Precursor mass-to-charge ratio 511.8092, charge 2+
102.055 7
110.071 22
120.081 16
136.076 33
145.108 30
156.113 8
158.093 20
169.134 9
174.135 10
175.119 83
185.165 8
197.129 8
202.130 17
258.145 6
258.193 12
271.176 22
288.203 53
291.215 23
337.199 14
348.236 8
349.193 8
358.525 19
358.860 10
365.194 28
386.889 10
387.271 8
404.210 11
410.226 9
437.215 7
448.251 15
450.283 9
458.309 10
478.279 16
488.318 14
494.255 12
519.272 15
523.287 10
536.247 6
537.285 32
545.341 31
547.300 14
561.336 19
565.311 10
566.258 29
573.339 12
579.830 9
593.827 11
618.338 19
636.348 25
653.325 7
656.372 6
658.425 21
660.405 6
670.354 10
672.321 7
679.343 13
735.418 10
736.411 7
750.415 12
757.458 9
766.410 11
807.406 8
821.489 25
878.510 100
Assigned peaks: 136.076 imm Y, 145.108 cleaved tag, 158.093 y1-NH3, 174.135 a1, 175.119 y1, 202.130 b1, 258.145 int SAV, 271.176 y2-NH3, 288.203 y2, 337.199 a2, 365.194 b2, 387.271 y3, 450.283 a3, 458.309 y4, 478.279 b3, 545.341 y5, 547.300 b4-H2O, 565.311 b4, 618.338 b5-H2O, 636.348 b5, 658.425 y6, 735.418 b6, 821.489 y7
Candidates:
1. [iTRAQ4plex]-GYISAVLR (prob. 0.99)
Precursor mass error: -0.4 ppm
Cleavages seen: 7 of 7
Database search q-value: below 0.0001
Source protein: Profilin-3 (Pfn3, Q9DAD6)
Location: 6-13
Species: Mus musculus
Residues the ladder does not order: none

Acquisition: The sample was obtained from Mus musculus. The sample: material: sperm; itraq mix: Cmtm4 knockout and wild type. Protease used: trypsin. Instrument of acquisition: Q Exactive.